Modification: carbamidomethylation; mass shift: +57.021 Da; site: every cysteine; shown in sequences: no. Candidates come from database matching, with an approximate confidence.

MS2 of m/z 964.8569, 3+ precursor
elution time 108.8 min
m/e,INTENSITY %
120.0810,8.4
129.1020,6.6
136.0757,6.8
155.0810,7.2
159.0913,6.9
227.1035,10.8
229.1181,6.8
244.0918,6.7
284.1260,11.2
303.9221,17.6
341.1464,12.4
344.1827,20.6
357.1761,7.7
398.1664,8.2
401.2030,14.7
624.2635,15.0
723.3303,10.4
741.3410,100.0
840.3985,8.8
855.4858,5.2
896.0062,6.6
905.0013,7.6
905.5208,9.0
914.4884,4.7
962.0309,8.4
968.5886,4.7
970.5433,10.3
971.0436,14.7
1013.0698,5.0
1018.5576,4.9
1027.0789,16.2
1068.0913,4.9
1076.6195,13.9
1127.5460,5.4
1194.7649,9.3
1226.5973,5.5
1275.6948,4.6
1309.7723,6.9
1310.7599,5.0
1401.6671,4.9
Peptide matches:
#1 RITKLDQILLN(deam)GNNITMLVPGGEGPEV	80%
#2 something unlisted	20%
Annotated peaks:
155.0810 internal-PG
227.1035 internal-PE
229.1181 y2-H2O
244.0918 internal-DQ
284.1260 internal-EGP
341.1464 internal-PGGE
344.1827 y3
357.1761 internal-LDQ
398.1664 internal-PGGEG
401.2030 y4
723.3303 y8-H2O
741.3410 y8
840.3985 y9
896.0062 b16-H2O²⁺
905.0013 b16²⁺
962.0309 b17-NH3²⁺
968.5886 b8
970.5433 b17²⁺
971.0436 b17²⁺ M+1
1018.5576 b18-NH3²⁺
1027.0789 b18²⁺
1068.0913 b19-NH3²⁺
1076.6195 b19²⁺
1194.7649 b10
1309.7723 b11

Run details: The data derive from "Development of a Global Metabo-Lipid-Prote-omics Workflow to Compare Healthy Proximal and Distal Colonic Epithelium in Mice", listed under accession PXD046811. The sample originates from Mus musculus. MTBE/MeOH/NH4Cl extraction; protein pellet lysed in urea, reduced, alkylated, trypsin digested, C18 desalted; nanoLC Q Exactive HF-X, DDA, positive mode. Proteins were digested with trypsin. Fragmentation by HCD; spectra measured on Q Exactive HF-X.